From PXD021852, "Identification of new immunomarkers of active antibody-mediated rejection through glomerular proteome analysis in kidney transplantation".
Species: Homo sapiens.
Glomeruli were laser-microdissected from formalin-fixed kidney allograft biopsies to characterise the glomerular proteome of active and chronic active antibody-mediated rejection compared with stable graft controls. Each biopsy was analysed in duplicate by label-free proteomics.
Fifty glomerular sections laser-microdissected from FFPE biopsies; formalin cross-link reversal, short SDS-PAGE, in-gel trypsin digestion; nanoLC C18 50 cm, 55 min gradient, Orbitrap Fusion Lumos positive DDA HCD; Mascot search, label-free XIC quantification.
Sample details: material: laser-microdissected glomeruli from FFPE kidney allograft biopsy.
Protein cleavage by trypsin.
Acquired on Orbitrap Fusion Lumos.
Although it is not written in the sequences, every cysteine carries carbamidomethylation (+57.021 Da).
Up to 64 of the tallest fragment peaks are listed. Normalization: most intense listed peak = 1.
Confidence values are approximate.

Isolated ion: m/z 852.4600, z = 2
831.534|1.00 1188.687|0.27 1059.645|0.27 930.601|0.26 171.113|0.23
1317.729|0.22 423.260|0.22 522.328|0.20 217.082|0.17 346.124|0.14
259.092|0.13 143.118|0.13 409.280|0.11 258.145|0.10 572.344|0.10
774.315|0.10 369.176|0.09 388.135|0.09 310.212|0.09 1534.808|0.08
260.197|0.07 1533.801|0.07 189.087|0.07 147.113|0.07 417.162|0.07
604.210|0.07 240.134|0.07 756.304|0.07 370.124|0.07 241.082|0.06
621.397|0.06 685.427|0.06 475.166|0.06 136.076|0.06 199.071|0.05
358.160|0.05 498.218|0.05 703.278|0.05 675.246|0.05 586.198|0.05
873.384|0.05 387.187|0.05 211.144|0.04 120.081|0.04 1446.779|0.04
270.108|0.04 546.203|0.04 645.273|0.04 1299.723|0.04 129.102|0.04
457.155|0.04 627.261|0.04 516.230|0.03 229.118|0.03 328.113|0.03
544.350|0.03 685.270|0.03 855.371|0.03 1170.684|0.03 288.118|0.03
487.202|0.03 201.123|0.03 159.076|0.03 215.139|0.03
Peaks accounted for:
- y1, 147.113
- y2, 260.197
- y3, 423.260
- y4, 522.328
- y5, 621.397
- y7, 831.534
- y8, 930.601
- y9, 1059.645
- y10, 1188.687
- y11, 1317.729
- y12, 1446.779
- y13, 1533.801
- b2, 171.113
- b3, 258.145
- b4, 387.187
- b5, 516.230
- b6, 645.273
- b7, 774.315
- b8, 873.384
- y1-H2O, 129.102
- y10-H2O, 1170.684
- y11-H2O, 1299.723
- b3-H2O, 240.134
- b4-H2O, 369.176
- b5-H2O, 498.218
- b6-H2O, 627.261
- b7-H2O, 756.304
- b8-H2O, 855.371
- a2, 143.118
- int AS, 159.076
- int SE-CO, 189.087
- int SE-H2O, 199.071
- int EV-CO, 201.123
- int PL, 211.144
- int SE, 217.082
- int EV, 229.118
- int EE-H2O, 241.082
- int EE, 259.092
- int ASE-H2O, 270.108
- int ASE, 288.118
- int VPL, 310.212
- int SEE-H2O, 328.113
- int SEE, 346.124
- int EEV, 358.160
- int EEE-H2O, 370.124
- int EEE, 388.135
- int VPLV, 409.280
- int ASEE, 417.162
- int SEEE, 475.166
- int EEEV, 487.202
- int PLVVY, 572.344
- int PLVVYL, 685.427
- Y immonium, 136.076
- y13 13C, 1534.808
Sequences that fit: {"VASEEEEVPLVVYLK": "confident, 99%"}
Mods: none
Error: +1.5 ppm
Bond coverage: 12 of 14
Protein match: Synaptopodin (SYNPO, Q8N3V7)
Residues: 261-275
Protein's organism: Homo sapiens